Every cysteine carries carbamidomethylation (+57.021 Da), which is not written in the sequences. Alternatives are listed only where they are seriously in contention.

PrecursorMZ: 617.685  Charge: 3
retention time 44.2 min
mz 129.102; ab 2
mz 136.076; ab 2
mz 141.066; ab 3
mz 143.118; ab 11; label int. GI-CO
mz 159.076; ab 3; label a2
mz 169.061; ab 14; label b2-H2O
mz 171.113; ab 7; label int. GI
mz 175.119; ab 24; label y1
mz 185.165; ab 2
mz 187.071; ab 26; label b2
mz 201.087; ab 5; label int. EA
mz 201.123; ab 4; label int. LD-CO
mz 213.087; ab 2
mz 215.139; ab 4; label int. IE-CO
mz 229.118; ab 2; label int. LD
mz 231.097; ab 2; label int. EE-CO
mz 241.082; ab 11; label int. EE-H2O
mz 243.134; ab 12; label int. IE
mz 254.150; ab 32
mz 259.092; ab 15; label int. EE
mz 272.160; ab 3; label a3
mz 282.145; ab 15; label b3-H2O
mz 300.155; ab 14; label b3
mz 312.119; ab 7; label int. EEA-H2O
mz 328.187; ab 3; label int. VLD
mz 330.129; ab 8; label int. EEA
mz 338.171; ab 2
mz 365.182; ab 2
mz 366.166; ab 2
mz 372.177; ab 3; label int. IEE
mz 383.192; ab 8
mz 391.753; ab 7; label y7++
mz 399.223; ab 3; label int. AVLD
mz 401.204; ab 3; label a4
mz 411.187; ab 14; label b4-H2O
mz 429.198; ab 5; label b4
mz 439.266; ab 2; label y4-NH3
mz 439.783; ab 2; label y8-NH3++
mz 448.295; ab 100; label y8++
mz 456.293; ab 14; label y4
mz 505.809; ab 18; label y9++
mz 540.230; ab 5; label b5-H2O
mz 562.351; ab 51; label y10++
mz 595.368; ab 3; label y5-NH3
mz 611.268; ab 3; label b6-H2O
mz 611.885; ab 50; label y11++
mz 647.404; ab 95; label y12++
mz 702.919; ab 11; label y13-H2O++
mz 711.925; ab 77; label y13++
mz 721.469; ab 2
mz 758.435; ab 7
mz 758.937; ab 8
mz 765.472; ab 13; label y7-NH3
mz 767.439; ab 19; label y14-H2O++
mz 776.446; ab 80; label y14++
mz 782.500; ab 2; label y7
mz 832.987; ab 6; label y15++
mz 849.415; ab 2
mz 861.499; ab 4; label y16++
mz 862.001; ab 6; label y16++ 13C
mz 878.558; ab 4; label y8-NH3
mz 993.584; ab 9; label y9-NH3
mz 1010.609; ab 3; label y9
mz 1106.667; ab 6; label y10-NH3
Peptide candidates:
- EGIEEAVLDIGLRPAIR, 0.99
Molecular formula: C81H139N23O26; Bond coverage: 12 of 16; Observed mass: 1850.033 Da

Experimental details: The sample: organism: SEM1b microbial consortium (Ruminiclostridium thermocellum, Coprothermobacter proteolyticus, Methanothermobacter thermautotrophicus and others); material: cells from culture; medium: spruce cellulose medium; time: 13 h. Digestion enzyme: trypsin. Mass spectrometer: Q Exactive. Fragmentation method: HCD.